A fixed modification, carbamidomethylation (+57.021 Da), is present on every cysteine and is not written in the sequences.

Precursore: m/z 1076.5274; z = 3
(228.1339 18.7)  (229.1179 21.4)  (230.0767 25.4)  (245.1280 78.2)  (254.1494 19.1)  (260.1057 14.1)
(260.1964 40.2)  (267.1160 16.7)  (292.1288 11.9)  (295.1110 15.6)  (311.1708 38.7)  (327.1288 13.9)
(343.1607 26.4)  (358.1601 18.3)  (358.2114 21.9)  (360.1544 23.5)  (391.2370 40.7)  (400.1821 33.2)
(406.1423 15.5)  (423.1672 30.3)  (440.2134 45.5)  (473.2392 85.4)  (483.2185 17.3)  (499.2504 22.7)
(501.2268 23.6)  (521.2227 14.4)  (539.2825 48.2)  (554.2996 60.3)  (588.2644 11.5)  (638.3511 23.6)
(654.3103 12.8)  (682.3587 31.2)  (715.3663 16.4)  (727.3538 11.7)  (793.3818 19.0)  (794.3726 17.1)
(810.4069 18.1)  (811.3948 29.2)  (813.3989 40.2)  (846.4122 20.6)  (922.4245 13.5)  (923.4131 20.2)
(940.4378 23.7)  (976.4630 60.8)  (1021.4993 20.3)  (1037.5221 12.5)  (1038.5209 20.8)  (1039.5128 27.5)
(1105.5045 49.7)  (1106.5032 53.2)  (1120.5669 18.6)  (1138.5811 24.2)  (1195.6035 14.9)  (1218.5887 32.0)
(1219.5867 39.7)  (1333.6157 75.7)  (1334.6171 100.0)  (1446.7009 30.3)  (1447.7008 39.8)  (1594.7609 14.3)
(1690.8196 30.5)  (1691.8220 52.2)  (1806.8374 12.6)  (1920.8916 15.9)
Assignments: 260.20 -> y2, 391.24 -> y3, 554.30 -> y4, 682.36 -> y5, 813.40 -> y6, 976.46 -> y7, 1105.50 -> y8, 1218.59 -> y9, 1333.62 -> y10, 1446.70 -> y11, 1690.82 -> y13, 501.23 -> b5, 811.39 -> b8, 940.44 -> b9, 1039.51 -> b10, 1138.58 -> b11, 1195.60 -> b12, 254.15 -> b3-H2O, 483.22 -> b5-H2O, 793.38 -> b8-H2O, 794.37 -> b8-NH3, 922.42 -> b9-H2O, 923.41 -> b9-NH3, 1021.50 -> b10-H2O, 1120.57 -> b11-H2O, 228.13 -> int LN, 229.12 -> int VE, 230.08 -> int NN[Deamidated], 245.13 -> int PF, 260.11 -> int MQ, 267.12 -> int YM-CO, 292.13 -> int QY, 295.11 -> int YM, 311.17 -> int PNV, 327.13 -> int NN[Deamidated]P, 343.16 -> int LNN[Deamidated], 358.16 -> int DLE, 358.21 -> int PFI, 360.15 -> int DPF, 400.18 -> int GIND, 423.17 -> int YMQ, 440.21 -> int LNN[Deamidated]P, 473.24 -> int DPFI, 521.22 -> int DLEY, 539.28 -> int PNVEV, 638.35 -> int PNVEVV, 715.37 -> int PFIDLE, 1106.50 -> y8 M+1, 1219.59 -> y9 M+1, 1334.62 -> y10 M+1, 1447.70 -> y11 M+1, 1691.82 -> y13 M+1
Proposed sequence: ASLNN[Deamidated]PNVEVVGINDPFIDLEYMQYMLK (confidence 50%) or ASLN[Deamidated]NPNVEVVGINDPFIDLEYMQYMLK (confidence 40%)
Localization is not certain.
Neutral mass: 3226.560 Da

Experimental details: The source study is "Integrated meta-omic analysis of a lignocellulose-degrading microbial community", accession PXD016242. Recorded for this sample: organism: SEM1b microbial consortium (Ruminiclostridium thermocellum, Coprothermobacter proteolyticus, Methanothermobacter thermautotrophicus and others); material: cells from culture; medium: spruce cellulose medium; time: 13 h. The peptides result from digestion with trypsin. Instrument: Q Exactive (fragmentation by HCD).